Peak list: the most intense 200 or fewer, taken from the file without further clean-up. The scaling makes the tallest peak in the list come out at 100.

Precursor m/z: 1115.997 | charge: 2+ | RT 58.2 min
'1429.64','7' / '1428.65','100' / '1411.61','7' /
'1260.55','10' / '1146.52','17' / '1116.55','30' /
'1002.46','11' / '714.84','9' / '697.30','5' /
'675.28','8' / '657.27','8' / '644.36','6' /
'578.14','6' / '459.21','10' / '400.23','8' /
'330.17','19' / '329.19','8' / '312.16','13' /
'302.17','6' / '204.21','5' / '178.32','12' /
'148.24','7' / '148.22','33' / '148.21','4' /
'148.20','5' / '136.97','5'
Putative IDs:
  [Acetyl]-SSLEDTQPANGSGGEDLMAGPR (90%)
PTMs: acetylation on the N-terminus
Molecular formula: C89H143N27O38S
Theoretical neutral mass: 2229.9808 Da
Intensity explained: 67%
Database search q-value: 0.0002
Annotation:
a3	302.17
b3-H2O	312.16
y3	329.19
b3	330.17
y4	400.23
b4	459.21
y6	644.36
b6-H2O	657.27
b6	675.28
y15^2	714.84
y10	1002.46
y12	1146.52
y13	1260.55
y15-NH3	1411.61
y15	1428.65

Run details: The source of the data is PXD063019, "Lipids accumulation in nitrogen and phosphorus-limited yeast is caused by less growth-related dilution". Species listed for the study: Yarrowia lipolytica and Rhodotorula toruloides. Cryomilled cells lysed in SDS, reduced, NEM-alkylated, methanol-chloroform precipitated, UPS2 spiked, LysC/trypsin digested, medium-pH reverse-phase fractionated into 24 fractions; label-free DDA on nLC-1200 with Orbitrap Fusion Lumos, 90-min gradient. Experimental condition: strain: IFO0880; material: cells; method: label-free data-dependent acquisition, Orbitrap Fusion Lumos. Proteolytic enzyme: trypsin. Fragmentation by HCD.